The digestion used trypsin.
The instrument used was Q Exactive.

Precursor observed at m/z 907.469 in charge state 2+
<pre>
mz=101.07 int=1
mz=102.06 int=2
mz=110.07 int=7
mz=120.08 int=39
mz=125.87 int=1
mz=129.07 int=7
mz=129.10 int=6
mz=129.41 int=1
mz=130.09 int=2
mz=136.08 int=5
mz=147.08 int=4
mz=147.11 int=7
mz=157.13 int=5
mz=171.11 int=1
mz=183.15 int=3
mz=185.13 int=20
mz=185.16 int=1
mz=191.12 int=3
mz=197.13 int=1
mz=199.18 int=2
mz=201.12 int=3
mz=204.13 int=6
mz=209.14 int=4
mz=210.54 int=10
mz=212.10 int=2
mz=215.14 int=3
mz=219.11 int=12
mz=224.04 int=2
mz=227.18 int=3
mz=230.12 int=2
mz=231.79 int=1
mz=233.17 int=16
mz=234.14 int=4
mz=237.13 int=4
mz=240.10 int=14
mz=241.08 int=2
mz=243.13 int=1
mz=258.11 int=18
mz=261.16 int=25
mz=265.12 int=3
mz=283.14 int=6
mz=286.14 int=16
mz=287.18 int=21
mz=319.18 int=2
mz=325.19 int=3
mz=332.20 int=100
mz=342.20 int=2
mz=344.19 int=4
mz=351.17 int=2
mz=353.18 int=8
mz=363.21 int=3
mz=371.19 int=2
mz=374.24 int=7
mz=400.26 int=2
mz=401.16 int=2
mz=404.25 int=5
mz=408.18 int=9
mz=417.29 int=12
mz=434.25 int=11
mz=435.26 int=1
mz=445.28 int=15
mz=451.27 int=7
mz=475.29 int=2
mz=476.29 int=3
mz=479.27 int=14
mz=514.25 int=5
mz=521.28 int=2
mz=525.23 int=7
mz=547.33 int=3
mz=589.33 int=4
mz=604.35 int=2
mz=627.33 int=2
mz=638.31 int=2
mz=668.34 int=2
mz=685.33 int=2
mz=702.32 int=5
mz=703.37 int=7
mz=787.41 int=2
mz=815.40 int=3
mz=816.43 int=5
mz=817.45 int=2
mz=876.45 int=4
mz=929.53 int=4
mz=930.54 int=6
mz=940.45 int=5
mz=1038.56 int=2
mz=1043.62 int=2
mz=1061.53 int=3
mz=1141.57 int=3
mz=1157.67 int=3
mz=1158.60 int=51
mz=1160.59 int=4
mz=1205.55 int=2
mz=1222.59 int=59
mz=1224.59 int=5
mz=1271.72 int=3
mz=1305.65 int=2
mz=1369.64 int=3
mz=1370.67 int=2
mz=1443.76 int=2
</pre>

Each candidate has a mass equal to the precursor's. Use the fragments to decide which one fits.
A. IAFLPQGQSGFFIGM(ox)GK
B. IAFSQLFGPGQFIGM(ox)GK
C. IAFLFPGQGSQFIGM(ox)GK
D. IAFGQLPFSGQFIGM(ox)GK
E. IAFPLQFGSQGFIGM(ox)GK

C
b and y ions that find a matching peak: 12 for A, 9 for B, 14 for C, 10 for D and 11 for E.

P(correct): 99%
Peak annotations:
y1	147.11
y2	204.13
y3	351.17
y4	408.18
y5	521.28
y6	668.34
y9	940.45
y12	1222.59
y13	1369.64
y13²⁺	685.33
y15²⁺	815.40
b2	185.13
b3	332.20
b4	445.28
y1-H2O	129.10
y1-NH3	130.09
y4-CH4SO	344.19
y6-CH4SO	604.35
y9-CH4SO	876.45
y11-CH4SO	1061.53
y12-NH3	1205.55
y13-CH4SO	1305.65
a2	157.13
a4	417.29
internal-PGQ	283.14
internal-AFLF	479.27
immonium Q	101.07
immonium F	120.08